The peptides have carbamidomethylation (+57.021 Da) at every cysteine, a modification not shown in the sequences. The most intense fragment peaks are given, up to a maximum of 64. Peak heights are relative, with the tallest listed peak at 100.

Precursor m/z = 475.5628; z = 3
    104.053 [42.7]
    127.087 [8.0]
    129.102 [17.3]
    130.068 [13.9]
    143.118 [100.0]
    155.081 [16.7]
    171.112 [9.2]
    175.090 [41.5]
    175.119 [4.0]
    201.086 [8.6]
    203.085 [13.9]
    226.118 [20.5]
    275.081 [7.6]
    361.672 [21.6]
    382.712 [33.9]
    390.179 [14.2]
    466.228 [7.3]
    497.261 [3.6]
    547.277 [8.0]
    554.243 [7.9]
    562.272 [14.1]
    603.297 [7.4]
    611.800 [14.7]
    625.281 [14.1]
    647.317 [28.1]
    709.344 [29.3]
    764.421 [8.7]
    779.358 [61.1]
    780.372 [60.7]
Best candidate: MAEANKAFSHYR
Match confidence: near certain
Modified residues: none; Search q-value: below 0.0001; Protein: Small ribosomal subunit protein uS7 (rpsG, Q88QN9); Organism: Pseudomonas putida; Residues the ladder does not order: A4-K6, S9-Y11
Matched peaks: 175.119 -> y1 +R, 562.272 -> y4 +SHY, 709.344 -> y5 +F, 780.372 -> y6 +A, 547.277 -> y9²⁺ +ANK, 611.800 -> y10²⁺ +E, 647.317 -> y11²⁺ +A, 203.085 -> b2 +MA, 603.297 -> y10-NH3²⁺, 175.090 -> a2, 201.086 -> internal AE, 104.053 -> imm(M)

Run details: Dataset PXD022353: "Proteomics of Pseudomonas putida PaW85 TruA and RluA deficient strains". The sample is from Pseudomonas putida KT2440. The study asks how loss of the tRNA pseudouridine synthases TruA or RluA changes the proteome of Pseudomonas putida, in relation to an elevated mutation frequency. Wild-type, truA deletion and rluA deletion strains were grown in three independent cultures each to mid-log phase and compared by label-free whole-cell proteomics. Experimental condition: strain: PaW85 (KT2440 isogenic); material: whole cells; genotype: wild type; medium: M9 glucose + casamino acids; time: mid-log phase. Proteolysis: trypsin. Recorded on LTQ Orbitrap XL.